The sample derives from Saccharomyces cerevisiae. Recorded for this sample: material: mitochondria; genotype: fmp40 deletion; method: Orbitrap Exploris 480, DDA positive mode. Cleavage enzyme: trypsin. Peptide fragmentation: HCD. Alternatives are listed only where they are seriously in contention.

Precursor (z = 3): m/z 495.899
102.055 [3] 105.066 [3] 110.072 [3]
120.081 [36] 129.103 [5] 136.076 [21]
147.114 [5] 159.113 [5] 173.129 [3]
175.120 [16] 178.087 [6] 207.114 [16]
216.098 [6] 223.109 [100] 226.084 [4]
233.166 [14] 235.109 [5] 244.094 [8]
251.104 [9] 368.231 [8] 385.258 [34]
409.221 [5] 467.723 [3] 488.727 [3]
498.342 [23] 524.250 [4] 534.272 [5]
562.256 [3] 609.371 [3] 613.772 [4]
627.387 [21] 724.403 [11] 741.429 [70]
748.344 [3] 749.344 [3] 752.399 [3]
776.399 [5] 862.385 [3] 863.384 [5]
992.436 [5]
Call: FISFENSHDAYR, 90%
Modified residues: none; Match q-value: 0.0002; Species: Saccharomyces cerevisiae
Explained peaks: y1 175.120, y3 409.221, y4 524.250, y6 748.344, y7 862.385, a2 233.166, Imm-E 102.055, Imm-H 110.072, Imm-F 120.081, Imm-Y 136.076
Further peaks fit a co-eluting peptide: SYNELPLR (2+), giving b2 251.104, y3 385.258, y4 498.342, y5 627.387, y6 741.429